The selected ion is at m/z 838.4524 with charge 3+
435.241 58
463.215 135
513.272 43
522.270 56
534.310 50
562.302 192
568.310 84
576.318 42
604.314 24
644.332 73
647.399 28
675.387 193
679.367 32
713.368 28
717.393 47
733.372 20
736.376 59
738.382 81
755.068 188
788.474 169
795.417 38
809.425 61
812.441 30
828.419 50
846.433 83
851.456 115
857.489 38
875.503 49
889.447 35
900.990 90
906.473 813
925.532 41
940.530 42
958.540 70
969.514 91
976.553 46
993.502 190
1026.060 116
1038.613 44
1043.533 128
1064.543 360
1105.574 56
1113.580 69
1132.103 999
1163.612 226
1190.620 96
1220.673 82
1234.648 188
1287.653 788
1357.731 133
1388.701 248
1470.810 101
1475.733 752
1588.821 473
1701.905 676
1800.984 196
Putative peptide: HIPDLHVLISTPFHPAYVTAER (very high)
Mods: none; Formula: C117H177N31O31; Theoretical neutral mass: 2512.3227 Da; Precursor error: +5.0 ppm; Explained intensity: 72%; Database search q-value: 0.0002; Precursor neutral mass: 2512.335 Da; Order taken from the database: H1-I2, P3-D4, P12-F13, Y17-R22
Peak assignments:
mz,ion
522.270,y9++
562.302,internal-PDLHV
576.318,b5
644.332,y11++
675.387,internal-PDLHVL
738.382,y6
755.068,y20+++
809.425,y7
812.441,b7
851.456,y15++
889.447,y8-NH3
900.990,y16++
906.473,y8
925.532,b8
969.514,y17++
1026.060,y18++
1038.613,b9
1043.533,y9
1132.103,y20++
1287.653,y11
1388.701,y12
1470.810,b13
1475.733,y13
1588.821,y14
1701.905,y15
1800.984,y16

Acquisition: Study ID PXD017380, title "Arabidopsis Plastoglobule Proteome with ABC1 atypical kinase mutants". Sample: Arabidopsis thaliana. Experimental condition: strain: Col-0; time: 2.5 weeks growth; medium: soil, 16 hour photoperiod. The proteins had been digested by trypsin. The mass spectrometer used for acquisition was Q Exactive.